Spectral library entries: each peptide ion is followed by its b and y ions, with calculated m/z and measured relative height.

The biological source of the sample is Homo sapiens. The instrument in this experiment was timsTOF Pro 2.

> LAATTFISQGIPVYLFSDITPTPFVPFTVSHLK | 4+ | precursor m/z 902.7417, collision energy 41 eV
357.21 24 b4
464.77 60 y8++
514.30 96 y9++
605.33 46 b6
636.36 24 y11++
718.41 66 b7
735.41 58 y13++
785.94 61 y14++
805.45 86 b8
842.48 20 y15++
928.53 51 y8
990.53 72 b10
1017.04 74 y18++
1027.59 100 y9
1073.58 57 y19++
1103.61 34 b11
1155.11 47 y20++
1253.18 41 y22++
1271.71 45 y11
1372.76 22 y12

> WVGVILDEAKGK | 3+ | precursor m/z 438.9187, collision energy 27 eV
343.18 58 b3
380.71 100 y7++
403.27 51 y4
437.26 59 y8++
442.24 44 b4
515.30 69 y10++
532.31 48 y5
647.34 57 y6
760.42 63 y7
873.50 58 y8

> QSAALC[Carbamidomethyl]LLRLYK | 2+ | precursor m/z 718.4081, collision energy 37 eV
287.14 66 b3
358.17 83 b4
423.26 24 y3
471.26 74 b5
579.36 74 y4
692.45 75 y5
805.53 97 y6
965.56 93 y7
1013.56 41 b9
1078.64 56 y8
1126.64 100 b10
1149.68 47 y9
1289.70 65 b11
1307.75 47 y11

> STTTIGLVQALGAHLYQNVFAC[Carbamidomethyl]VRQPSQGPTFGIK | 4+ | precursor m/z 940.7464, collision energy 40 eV
391.18 29 b4
504.27 61 b5
561.29 9 b6
662.39 37 y6
674.37 22 b7
773.44 45 b8
823.43 43 y15++
877.98 63 b17++
896.96 38 y16++
901.50 40 b9
972.54 33 b10
984.53 26 b19++
1003.52 33 y18++
1067.55 100 y19++
1085.62 21 b11
1093.58 5 b21++
1149.08 55 y20++
1159.61 64 y11
1223.13 30 b23++
1274.15 10 y22++
1414.78 36 y13

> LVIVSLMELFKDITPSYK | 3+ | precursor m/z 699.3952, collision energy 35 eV
213.16 34 b2
310.18 26 y2
326.24 60 b3
397.21 40 y3
476.26 35 y8++
494.26 32 y4
595.31 50 y5
670.86 56 y11++
736.38 37 y12++
792.92 4 y13++
823.42 32 y7
836.44 97 y14++
885.97 42 y15++
942.51 100 y16++
951.51 21 y8
992.05 41 y17++
1098.58 34 y9
1211.67 27 y10
1340.71 39 y11
1471.75 16 y12

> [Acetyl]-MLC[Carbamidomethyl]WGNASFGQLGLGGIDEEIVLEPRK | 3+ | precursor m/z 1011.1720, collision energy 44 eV
400.27 47 y3
447.17 52 b3
529.31 69 y4
633.25 100 b4
690.27 31 b5
727.90 12 y13++
804.32 32 b6
812.95 52 y15++
854.55 48 y7
875.35 47 b7
933.52 60 y17++
962.03 48 y18++
1035.57 19 y19++
1079.08 21 y20++
1114.60 50 y21++
1171.62 85 y22++
1200.13 49 y23++
1227.66 39 y10
1293.17 33 y24++
1373.19 57 y25++
1397.76 30 y12